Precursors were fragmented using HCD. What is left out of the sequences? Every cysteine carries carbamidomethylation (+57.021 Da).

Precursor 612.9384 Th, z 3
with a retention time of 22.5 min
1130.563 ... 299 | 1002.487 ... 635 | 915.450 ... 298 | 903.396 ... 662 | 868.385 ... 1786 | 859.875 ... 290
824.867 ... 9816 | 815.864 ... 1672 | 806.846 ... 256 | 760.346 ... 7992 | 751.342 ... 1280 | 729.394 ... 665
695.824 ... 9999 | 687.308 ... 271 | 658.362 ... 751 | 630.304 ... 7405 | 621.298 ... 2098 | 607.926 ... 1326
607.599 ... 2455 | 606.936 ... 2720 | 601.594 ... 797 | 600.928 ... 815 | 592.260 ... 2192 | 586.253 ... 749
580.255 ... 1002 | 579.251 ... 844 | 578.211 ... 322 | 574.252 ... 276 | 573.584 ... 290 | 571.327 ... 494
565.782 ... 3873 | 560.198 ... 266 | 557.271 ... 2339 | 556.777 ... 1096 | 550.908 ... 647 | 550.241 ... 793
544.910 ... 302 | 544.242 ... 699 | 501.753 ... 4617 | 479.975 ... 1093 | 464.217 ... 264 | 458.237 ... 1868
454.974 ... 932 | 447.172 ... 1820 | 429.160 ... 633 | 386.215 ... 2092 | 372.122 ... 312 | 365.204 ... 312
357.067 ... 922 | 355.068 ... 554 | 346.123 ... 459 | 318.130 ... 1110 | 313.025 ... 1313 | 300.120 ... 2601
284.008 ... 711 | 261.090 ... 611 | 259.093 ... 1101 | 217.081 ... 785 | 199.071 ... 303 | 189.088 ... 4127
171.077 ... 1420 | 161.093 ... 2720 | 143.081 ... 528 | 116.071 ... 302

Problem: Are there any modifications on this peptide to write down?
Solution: Modifications to report: none.

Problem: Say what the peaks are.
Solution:
| m/z | ion |
|---|---|
| 386.215 | y3 +PNR |
| 571.327 | y5 +GK |
| 658.362 | y6 +S |
| 729.394 | y7 +A |
| 365.204 | y7^2+ |
| 458.237 | y9^2+ +GE |
| 501.753 | y10^2+ +S |
| 1130.563 | y11 +Q |
| 565.782 | y11^2+ |
| 630.304 | y12^2+ +E |
| 695.824 | y13^2+ +M |
| 760.346 | y14^2+ +E |
| 824.867 | y15^2+ +E |
| 868.385 | y16^2+ +S |
| 189.088 | b2 +TS |
| 318.130 | b3 +E |
| 447.172 | b4 +E |
| 578.211 | b5 +M |
| 556.777 | y11-H2O^2+ |
| 557.271 | y11-NH3^2+ |
| 621.298 | y12-H2O^2+ |
| 687.308 | y13-NH3^2+ |
| 751.342 | y14-H2O^2+ |
| 815.864 | y15-H2O^2+ |
| 859.875 | y16-NH3^2+ |
| 171.077 | b2-H2O |
| 300.120 | b3-H2O |
| 429.160 | b4-H2O |
| 560.198 | b5-H2O |
| 161.093 | a2 |
| 606.936 | precursor-H2O^3+ |
| 199.071 | int SE-H2O |
| 217.081 | int SE |
| 259.093 | int EE |
| 261.090 | int EM |
| 346.123 | int SEE |

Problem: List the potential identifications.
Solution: TSEEMEQSGEASGKPNR, firm, 99%

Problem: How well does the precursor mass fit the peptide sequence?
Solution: Expected m/z 612.9391; deviation -1.2 ppm.